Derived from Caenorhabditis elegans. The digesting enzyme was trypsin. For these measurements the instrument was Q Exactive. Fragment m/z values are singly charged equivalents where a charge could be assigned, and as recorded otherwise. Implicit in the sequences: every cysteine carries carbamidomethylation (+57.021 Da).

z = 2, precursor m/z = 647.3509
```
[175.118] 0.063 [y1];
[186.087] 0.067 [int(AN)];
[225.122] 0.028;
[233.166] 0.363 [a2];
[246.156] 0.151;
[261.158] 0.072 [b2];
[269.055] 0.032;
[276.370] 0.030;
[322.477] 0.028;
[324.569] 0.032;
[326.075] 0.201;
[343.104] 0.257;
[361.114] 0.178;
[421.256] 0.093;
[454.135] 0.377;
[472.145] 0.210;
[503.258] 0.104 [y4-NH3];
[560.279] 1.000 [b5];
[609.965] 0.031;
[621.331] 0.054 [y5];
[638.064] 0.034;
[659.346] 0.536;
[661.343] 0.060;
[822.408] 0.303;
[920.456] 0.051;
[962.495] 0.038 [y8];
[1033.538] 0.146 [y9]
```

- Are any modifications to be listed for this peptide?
  No, none.

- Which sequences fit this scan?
  LFANNLTTPFR
Reliability: 85%
Alternative assignments: -

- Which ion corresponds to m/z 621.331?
  Ion y5 is the peak at m/z 621.331: the last 5 residues (TTPFR), charge 1+.

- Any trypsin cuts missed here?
  No site was missed.